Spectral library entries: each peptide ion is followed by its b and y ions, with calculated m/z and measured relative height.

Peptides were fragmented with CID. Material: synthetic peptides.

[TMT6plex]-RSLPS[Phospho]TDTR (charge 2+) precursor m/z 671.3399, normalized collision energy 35
276.1666 = 100% = y2+
386.2713 = 10% = b1+
391.1936 = 3% = y3+
425.7229 = 2% = b5++
435.1919 = 1% = y7++
473.3033 = 5% = b2+
476.2467 = 1% = b6++
478.7079 = 4% = y8++
492.2412 = 9% = y4+
584.2841 = 3% = b8++
586.3874 = 35% = b3+
659.2396 = 9% = y5+
683.4402 = 1% = b4+
756.2924 = 14% = y6+
850.4385 = 2% = b5+
869.3765 = 4% = y7+
951.4862 = 4% = b6+
956.4084 = 4% = y8+
1066.5132 = 61% = b7+
1167.5608 = 3% = b8+

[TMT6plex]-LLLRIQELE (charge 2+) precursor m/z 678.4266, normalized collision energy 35
261.1445 = 4% = y2+
343.2543 = 19% = b1+
363.2654 = 12% = b4++
390.1871 = 3% = y3+
394.2191 = 2% = y6++
419.8074 = 2% = b5++
450.7611 = 1% = y7++
456.3383 = 18% = b2+
483.8367 = 17% = b6++
507.3031 = 4% = y8++
518.2457 = 4% = y4+
548.3580 = 73% = b7++
569.4224 = 15% = b3+
604.9000 = 100% = b8++
631.3297 = 3% = y5+
725.5235 = 7% = b4+
787.4308 = 9% = y6+
838.6076 = 4% = b5+
900.5149 = 15% = y7+
966.6661 = 5% = b6+
1013.5990 = 28% = y8+
1095.7087 = 6% = b7+
1208.7928 = 2% = b8+

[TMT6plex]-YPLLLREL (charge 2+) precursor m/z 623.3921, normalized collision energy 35
393.2336 = 35% = b1+
417.2456 = 2% = y3+
493.3234 = 24% = b6++
530.3297 = 3% = y4+
557.8447 = 17% = b7++
603.3704 = 10% = b3+
643.4138 = 3% = y5+
716.4544 = 26% = b4+
756.4978 = 2% = y6+
829.5385 = 15% = b5+
853.5505 = 100% = y7+